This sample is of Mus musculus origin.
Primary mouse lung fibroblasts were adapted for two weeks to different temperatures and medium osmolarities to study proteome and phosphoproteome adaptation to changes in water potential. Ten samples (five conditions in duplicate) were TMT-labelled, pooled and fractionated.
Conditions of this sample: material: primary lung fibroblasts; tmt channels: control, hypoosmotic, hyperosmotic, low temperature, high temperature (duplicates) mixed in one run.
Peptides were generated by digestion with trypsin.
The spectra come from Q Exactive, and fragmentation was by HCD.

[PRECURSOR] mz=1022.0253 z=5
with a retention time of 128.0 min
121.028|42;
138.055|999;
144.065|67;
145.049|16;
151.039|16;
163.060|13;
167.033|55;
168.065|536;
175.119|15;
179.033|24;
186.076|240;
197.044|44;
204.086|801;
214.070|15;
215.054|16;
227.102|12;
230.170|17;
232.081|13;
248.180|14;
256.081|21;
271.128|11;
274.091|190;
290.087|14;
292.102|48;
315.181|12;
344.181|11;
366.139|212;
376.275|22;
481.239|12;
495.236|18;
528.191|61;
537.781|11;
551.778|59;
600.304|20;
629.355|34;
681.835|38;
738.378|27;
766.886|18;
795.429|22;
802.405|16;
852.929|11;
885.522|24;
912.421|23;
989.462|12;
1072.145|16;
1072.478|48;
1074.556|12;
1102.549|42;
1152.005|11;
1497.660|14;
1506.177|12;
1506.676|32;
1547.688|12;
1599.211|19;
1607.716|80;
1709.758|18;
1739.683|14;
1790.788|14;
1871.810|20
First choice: (tmt)-GRADEC(cam)ALPYLGATC(cam)YC(cam)DLFC(cam)NR plus an N-glycan near 2093 Da; its composition is open, taking the precursor as the M+2 isotope peak (90%)
Observed mass: 5105.090 Da
Peak annotations:
175.12 → y1 +R
629.36 → b4
315.18 → b4^2
989.46 → b7 +EC(cam)A
495.24 → b7^2
1102.55 → b8 +L
551.78 → b8^2
600.30 → b9^2 +P
681.84 → b10^2 +Y
738.38 → b11^2 +L
766.89 → b12^2 +G
802.41 → b13^2 +A
852.93 → b14^2 +T
1152.01 → b18^2
1074.56 → a8
138.06 → ox HexNAc fragment
144.07 → ox HexNAc fragment
168.07 → ox HexNAc-2H2O
186.08 → ox HexNAc-H2O
204.09 → ox HexNAc
366.14 → ox HexHexNAc
528.19 → ox Hex2HexNAc
1072.15 → Y1^3
1506.18 → Y0^2
1607.72 → Y1^2
230.17 → tag ion
1072.48 → Y1^3 iso1
1506.68 → Y0^2 iso1